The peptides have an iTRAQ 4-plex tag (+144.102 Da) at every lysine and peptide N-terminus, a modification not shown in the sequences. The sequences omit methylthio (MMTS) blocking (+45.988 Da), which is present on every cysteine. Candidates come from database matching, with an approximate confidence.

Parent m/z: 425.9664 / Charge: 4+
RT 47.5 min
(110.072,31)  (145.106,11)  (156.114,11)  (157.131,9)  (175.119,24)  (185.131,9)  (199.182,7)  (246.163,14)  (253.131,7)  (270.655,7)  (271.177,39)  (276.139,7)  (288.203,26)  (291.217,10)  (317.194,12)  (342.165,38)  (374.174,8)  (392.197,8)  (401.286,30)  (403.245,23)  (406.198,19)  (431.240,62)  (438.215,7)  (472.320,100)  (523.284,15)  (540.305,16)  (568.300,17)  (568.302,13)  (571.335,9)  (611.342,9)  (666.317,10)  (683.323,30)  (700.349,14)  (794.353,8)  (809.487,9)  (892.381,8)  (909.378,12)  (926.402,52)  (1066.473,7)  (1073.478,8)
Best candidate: TANHDQDM(ox)GVAIIR
Confidence: 0.99
Competing matches: none close
Mods: oxidation on M8 | Monoisotopic mass: 1699.8434 Da | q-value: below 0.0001 | Protein: Chaperonin GroEL (groEL, B5EN19) | Protein positions: 431-444 | Taxon: Acidithiobacillus ferrooxidans | Order not fixed by the main ion series: T1-A2, M8-V10
Annotated peaks: 110.072 -> Imm-H; 175.119 -> y_1; 271.177 -> y_2-NH3; 276.139 -> b_4-NH3++; 288.203 -> y_2; 317.194 -> b_2; 342.165 -> b_5++; 401.286 -> y_3; 403.245 -> a_3; 406.198 -> b_6++; 431.240 -> b_3; 472.320 -> y_4; 540.305 -> a_4; 568.300 -> b_4; 683.323 -> b_5; 794.353 -> b_6-NH3; 909.378 -> b_7-NH3; 926.402 -> b_7; 1066.473 -> b_9-CH4SO

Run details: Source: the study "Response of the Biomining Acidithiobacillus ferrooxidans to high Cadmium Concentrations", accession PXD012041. The sample was sourced from Acidithiobacillus ferrooxidans ATCC 53993. Sample details: strain: ATCC 53993; material: cells; itraq mix: control (114), adapted to 100 mM CdSO4 (115), 60 min shock in 75 mM CdSO4 (116). Proteins were digested with trypsin. Note that the instrument was TripleTOF 5600.